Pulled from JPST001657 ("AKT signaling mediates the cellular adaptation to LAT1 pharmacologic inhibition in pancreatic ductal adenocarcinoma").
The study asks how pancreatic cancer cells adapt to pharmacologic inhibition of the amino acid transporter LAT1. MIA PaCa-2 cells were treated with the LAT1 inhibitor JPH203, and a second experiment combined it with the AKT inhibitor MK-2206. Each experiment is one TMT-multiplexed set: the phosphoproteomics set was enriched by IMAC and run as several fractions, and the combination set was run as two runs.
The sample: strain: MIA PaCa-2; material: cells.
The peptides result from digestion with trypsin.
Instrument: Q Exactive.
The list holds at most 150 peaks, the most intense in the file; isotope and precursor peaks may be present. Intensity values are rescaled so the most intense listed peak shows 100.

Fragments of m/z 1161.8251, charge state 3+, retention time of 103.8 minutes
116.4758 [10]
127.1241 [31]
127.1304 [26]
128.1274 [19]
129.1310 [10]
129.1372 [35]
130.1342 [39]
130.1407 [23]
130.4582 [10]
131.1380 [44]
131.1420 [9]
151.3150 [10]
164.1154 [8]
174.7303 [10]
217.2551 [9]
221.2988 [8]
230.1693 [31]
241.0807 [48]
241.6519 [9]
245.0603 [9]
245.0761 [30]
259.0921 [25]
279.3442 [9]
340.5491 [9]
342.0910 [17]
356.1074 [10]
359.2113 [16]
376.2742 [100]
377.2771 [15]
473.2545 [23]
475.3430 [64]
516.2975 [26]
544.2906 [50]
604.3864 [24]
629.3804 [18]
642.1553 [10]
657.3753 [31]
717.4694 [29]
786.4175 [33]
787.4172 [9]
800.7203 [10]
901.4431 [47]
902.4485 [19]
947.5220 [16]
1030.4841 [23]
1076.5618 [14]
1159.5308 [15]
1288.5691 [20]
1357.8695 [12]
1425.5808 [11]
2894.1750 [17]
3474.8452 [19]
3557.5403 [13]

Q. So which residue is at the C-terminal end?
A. That is lysine (K).

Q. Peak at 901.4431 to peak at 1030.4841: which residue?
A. Difference 129.0410, in line with glutamate (E) (residue mass 129.0426).

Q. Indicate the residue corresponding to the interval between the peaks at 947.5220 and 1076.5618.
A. The two peaks differ by 129.0398; this matches glutamate (E), residue mass 129.0426.

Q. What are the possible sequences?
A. (+229.16)-ENAIEDEEEEEEEDDDEEEDDLEVK(+229.16), 99%

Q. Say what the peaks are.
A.
127.1241  tag reporter
127.1304  tag reporter
128.1274  tag reporter
129.1310  tag reporter
129.1372  tag reporter
130.1342  tag reporter
130.1407  tag reporter
131.1380  tag reporter
131.1420  tag reporter
230.1693  cleaved tag
241.0807  internal EE-H2O
245.0761  internal ED
259.0921  internal EE
359.2113  b1
376.2742  y1
377.2771  y1 13C
473.2545  b2
475.3430  y2
516.2975  a3
544.2906  b3
604.3864  y3
629.3804  a4
657.3753  b4
717.4694  y4
786.4175  b5
787.4172  b5 13C
901.4431  b6
902.4485  b6 13C
947.5220  y6
1030.4841  b7
1076.5618  y7
1159.5308  b8
1288.5691  b9

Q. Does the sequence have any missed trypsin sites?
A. Zero missed sites.